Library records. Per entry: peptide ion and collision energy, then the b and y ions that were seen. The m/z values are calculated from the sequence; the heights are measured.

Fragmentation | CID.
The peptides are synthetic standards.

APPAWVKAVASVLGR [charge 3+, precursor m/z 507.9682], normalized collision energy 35
169.097	38	b2+
173.116	1	y3++
175.119	2	y1+
222.650	1	y4++
232.140	15	y2+
266.150	8	b3+
266.166	8	y5++
301.685	5	y6++
337.187	10	b4+
345.224	48	y3+
351.219	2	y7++
375.719	3	b7++
411.237	6	b8++
444.293	18	y4+
450.785	9	y9++
460.771	35	b9++
496.290	27	b10++
500.319	12	y10++
523.266	19	b5+
531.325	47	y5+
539.806	5	b11++
589.340	25	b12++
593.359	16	y11++
602.362	47	y6+
622.335	20	b6+
628.877	28	y12++
645.882	20	b13++
674.393	3	b14++
677.404	999	y13++
701.430	6	y7+
725.930	12	y14++
750.430	6	b7+
772.468	9	y8+
821.467	6	b8+
900.562	3	y9+
920.535	7	b9+
991.572	3	b10+
999.631	1	y10+
1078.604	1	b11+
1177.673	1	b12+
1185.710	1	y11+

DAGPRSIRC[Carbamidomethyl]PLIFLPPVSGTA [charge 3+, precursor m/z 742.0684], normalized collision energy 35
244.093	2	b3+
248.124	6	y3+
249.127	1	b5++
335.156	15	y4+
341.146	2	b4+
349.185	2	b7++
427.236	5	b8++
434.225	1	y5+
497.247	1	b5+
507.251	14	b9++
531.277	9	y6+
555.777	2	b10++
584.279	5	b6+
612.319	42	b11++
628.330	284	y7+
668.861	99	b12++
697.363	186	b7+
741.414	1	y8+
742.396	3	b13++
764.421	1	y14++
798.938	999	b14++
847.464	38	b15++
853.464	2	b8+
864.479	3	y16++
888.483	48	y9+
942.530	2	y17++
945.525	926	b17++
989.041	318	b18++
991.056	7	y18++
1001.567	11	y10+
1013.495	3	b9+
1017.551	141	b19++
1019.567	3	y19++
1068.075	5	b20++
1114.651	1	y11+
1223.631	3	b11+
1371.734	1	y13+

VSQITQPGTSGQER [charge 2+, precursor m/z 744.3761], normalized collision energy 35
304.162	4	y2+
315.166	25	b3+
416.201	4	y8++
428.250	61	b4+
432.220	3	y3+
480.231	1	y9++
489.242	30	y4+
529.298	47	b5+
530.755	5	y10++
576.274	50	y5+
587.297	5	y11++
651.326	35	y12++
657.357	370	b6+
677.321	15	y6+
694.842	14	y13++
734.343	17	y7+
754.409	6	b7+
811.431	8	b8+
831.396	999	y8+
912.479	25	b9+
959.454	132	y9+
999.511	17	b10+
1056.532	2	b11+
1060.502	156	y10+
1173.586	36	y11+
1184.591	8	b12+
1301.644	1	y12+
1313.633	7	b13+

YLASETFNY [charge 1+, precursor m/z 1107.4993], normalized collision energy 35
348.192	42	b3+
435.224	23	b4+
443.193	50	y3+
544.240	233	y4+
564.266	193	b5+
665.314	253	b6+
673.283	108	y5+
760.315	235	y6+
812.383	450	b7+
831.352	253	y7+
926.425	999	b8+
944.436	815	y8+

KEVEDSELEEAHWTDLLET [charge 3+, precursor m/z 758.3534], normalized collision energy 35
249.108	14	y2+
258.145	3	b2+
301.145	1	b5++
357.213	3	b3+
362.192	10	y3+
409.182	1	b7++
465.724	2	b8++
475.276	5	y4+
486.256	4	b4+
530.246	4	b9++
543.267	3	y9++
590.303	10	y5+
594.767	7	b10++
601.283	12	b5+
607.788	4	y10++
630.286	7	b11++
672.309	6	y11++
688.315	4	b6+
691.351	8	y6+
698.815	61	b12++
728.851	26	y12++
791.855	25	b13++
793.373	6	y13++
817.357	13	b7+
836.889	3	y14++
842.378	47	b14++
877.430	3	y7+
894.402	1	y15++
899.892	137	b15++
930.441	5	b8+
956.434	500	b16++
1008.458	2	y17++
1012.976	999	b17++
1014.489	36	y8+
1059.484	9	b9+
1077.497	196	b18++
1085.526	2	y9+
1188.527	7	b10+
1214.569	1	y10+
1259.564	6	b11+
1343.611	1	y11+
1396.623	1	b12+
1456.695	1	y12+
1582.702	1	b13+

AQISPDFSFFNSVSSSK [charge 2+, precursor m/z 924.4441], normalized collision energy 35
313.187	36	b3+
321.177	13	y3+
400.219	122	b4+
408.209	92	y4+
428.214	6	y8++
497.272	9	b5+
507.277	28	y5+
594.309	118	y6+
612.299	18	b6+
708.352	112	y7+
724.838	289	y13++
759.367	110	b7+
768.354	260	y14++
824.896	242	y15++
846.399	55	b8+
855.421	146	y8+
888.926	40	y16++
993.468	69	b9+
1002.489	135	y9+
1089.521	244	y10+
1140.536	47	b10+
1236.589	109	y11+
1254.579	52	b11+
1341.611	16	b12+
1351.616	48	y12+
1440.679	91	b13+
1448.669	999	y13+
1527.711	24	b14+
1535.701	423	y14+
1614.743	11	b15+
1648.785	117	y15+
1701.776	20	b16+

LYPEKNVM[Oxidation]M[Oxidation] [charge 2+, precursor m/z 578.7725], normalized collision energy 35
166.053	1	y1+
277.155	44	b2+
313.089	4	y2+
316.176	1	b5++
373.198	2	b6++
374.207	1	b3+
392.172	1	y6++
412.157	2	y3+
440.699	999	y7++
496.250	10	b8++
503.250	5	b4+
522.230	13	y8++
526.200	18	y4+
631.345	2	b5+
654.295	8	y5+
745.388	1	b6+
783.338	5	y6+
844.456	8	b7+
880.390	203	y7+
991.492	9	b8+
1043.454	1	y8+

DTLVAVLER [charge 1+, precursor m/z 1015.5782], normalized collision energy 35
304.162	4	y2+
330.166	13	b3+
417.246	12	y3+
429.234	25	b4+
500.271	80	b5+
516.314	15	y4+
587.351	20	y5+
599.340	64	b6+
686.420	18	y6+
712.424	21	b7+
799.504	28	y7+
841.467	15	b8+
900.551	999	y8+